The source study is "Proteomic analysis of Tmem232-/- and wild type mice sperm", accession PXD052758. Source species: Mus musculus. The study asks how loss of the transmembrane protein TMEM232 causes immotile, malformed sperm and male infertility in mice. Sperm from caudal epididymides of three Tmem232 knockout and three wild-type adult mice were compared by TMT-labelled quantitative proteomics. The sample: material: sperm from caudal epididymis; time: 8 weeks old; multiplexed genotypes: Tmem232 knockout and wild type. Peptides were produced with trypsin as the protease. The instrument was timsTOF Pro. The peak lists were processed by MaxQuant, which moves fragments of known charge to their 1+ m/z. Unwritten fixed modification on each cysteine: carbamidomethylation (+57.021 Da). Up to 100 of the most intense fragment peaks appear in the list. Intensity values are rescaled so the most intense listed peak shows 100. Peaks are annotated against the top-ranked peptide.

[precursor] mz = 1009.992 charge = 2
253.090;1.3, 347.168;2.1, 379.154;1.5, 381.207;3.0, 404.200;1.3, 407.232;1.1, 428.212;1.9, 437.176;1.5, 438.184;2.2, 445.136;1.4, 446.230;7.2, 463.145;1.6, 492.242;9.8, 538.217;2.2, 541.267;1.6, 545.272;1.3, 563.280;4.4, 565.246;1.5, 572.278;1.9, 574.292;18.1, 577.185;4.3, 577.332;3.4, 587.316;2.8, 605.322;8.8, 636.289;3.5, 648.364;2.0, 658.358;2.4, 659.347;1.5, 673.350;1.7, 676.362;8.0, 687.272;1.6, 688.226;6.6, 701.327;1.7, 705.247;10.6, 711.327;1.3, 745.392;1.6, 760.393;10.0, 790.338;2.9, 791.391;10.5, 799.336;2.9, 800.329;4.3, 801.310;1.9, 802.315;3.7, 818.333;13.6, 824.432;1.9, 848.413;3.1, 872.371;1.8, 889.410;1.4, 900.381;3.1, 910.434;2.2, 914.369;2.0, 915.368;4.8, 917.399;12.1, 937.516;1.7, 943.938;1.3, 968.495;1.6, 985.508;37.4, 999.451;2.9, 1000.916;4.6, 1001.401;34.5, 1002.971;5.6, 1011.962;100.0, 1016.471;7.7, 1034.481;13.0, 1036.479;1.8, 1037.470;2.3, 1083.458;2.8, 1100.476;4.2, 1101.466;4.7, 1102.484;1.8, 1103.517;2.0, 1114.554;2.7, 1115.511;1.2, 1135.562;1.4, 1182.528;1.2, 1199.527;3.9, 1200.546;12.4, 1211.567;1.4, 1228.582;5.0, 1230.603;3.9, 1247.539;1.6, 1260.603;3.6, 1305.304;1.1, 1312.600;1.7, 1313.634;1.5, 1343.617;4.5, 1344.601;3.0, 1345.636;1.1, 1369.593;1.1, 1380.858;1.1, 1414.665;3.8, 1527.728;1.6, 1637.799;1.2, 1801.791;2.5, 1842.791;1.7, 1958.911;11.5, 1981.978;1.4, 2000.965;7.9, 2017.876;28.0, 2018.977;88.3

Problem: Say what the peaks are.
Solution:
  347.168 y3+ +DGR
  446.230 y4+ +V
  574.292 y5+ +Q
  673.350 y6+ +V
  760.393 y7+ +S
  985.508 y9+ +PQ
  1114.554 y10+ +E
  1228.582 y12+ +GG
  1343.617 y13+ +D
  1414.665 y14+ +A
  1527.728 y15+ +L
  492.242 b4+
  605.322 b5+ +L
  676.362 b6+ +A
  791.391 b7+ +D
  848.413 b8+ +G
  1034.481 b10+ +GE
  968.495 y9-NH3+
  1211.567 y12-NH3+
  1637.799 y16-H2O+
  587.316 b5-H2O+
  658.358 b6-H2O+
  659.347 b6-NH3+
  1016.471 b10-H2O+
  577.332 a5+
  2018.977 prec+
  428.212 int(QLAD)

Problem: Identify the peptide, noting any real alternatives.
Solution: ISYQLADGGEPQSVQVDGR, almost certain